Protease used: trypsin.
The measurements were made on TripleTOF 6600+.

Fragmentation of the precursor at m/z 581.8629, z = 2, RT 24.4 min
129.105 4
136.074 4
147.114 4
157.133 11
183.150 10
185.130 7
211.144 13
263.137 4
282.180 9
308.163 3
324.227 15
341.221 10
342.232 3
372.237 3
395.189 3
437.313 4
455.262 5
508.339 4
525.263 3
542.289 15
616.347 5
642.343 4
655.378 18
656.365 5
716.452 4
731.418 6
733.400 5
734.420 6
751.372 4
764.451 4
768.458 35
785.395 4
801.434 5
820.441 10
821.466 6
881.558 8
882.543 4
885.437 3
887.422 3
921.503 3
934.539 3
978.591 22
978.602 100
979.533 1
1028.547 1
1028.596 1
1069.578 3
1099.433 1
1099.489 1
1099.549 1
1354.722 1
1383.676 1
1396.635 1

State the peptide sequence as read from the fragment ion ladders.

Charge 2+ and m/z 581.8629 put the neutral mass of the precursor at 1161.711 Da.

From the C-terminus, the y series, with water plus one proton (19.018) as its origin:
y1 147.114: +128.096 = K
y3 341.221: +194.107 = tentatively P + P
y4 455.262: +114.041 = N
y5 542.289: +87.027 = S
y6 655.378: +113.089 = L/I
y7 768.458: +113.080 = L/I
y8 881.558: +113.100 = L/I
y9 978.602: +97.044 = P
The last y ion falls 184.12 short of MH+, which corresponds to perhaps A + L/I (order unknown)

The b ladder begins at 1.007 (a proton) and is read from the N-terminus:
b2 185.130: +184.123 = perhaps A + L/I (order unknown)
b3 282.180: +97.050 = P

That gives [gap 184.123]PLLLSN[gap 194.107]K; these steps do not settle the rest. L is written for L/I.

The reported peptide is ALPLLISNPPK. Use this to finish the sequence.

Gap 184.123 -> AL (184.121)
Gap 194.107 -> PP (194.106)
Whole peptide: calculated 1161.712 Da, measured 1161.711.

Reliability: high
Explained peaks: 147.114 y1, 157.133 a2, 183.150 int(LP-CO), 185.130 b2, 211.144 int(LP), 263.137 y5-NH3^2, 282.180 b3, 324.227 int(LPL), 341.221 y3, 437.313 int(LPLL), 455.262 y4, 525.263 y5-NH3, 542.289 y5, 655.378 y6, 768.458 y7, 881.558 y8, 978.602 y9